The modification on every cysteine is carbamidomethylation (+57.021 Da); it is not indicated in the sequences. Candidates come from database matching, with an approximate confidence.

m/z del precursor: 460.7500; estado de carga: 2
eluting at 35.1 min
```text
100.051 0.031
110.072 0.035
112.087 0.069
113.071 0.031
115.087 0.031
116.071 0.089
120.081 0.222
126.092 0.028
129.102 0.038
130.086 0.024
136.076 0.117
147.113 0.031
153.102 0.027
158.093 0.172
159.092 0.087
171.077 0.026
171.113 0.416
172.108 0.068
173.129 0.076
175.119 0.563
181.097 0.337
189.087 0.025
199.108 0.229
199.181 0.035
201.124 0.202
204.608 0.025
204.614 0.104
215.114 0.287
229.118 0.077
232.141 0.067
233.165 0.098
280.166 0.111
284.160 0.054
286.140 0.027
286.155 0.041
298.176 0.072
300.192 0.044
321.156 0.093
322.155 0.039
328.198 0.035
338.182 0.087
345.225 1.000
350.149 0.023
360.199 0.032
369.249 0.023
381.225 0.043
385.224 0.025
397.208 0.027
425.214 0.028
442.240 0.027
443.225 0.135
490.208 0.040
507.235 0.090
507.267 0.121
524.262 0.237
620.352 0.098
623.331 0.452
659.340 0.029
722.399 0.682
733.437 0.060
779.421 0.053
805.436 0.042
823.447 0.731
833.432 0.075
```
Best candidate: PTVVWYR [90%]
PTMs: none
Molecular formula: C45H65N11O10
Monoisotopic mass: 919.4916 Da
Mass error: -6.7 ppm
Intensity explained: 60%
Protein match: Inactive tyrosine-protein kinase 7 (PTK7, Q13308)
Location: 441-447
Protein's organism: Homo sapiens
Order not fixed by the main ion series: none
Marked peaks: imm R-NH3 112.087, imm Y 136.076, y1-NH3 158.093, imm W 159.092, a2 171.113, int. TV-CO 173.129, y1 175.119, b2-H2O 181.097, b2 199.108, int. TV 201.124, b3-H2O 280.166, int. VW 286.155, b3 298.176, int. TVV 300.192, y2-NH3 321.156, int. WY-CO 322.155, y2 338.182, int. WY 350.149, int. VVW 385.224, y3-NH3 507.235, y3 524.262, y4 623.331, y5 722.399, y6-H2O 805.436, y6 823.447

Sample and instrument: This sample is of Homo sapiens origin. The sample: strain: HEK293; material: cells; method: SILAC labelling; fraction: 13. Proteins were digested with trypsin. Fragmentation technique: HCD.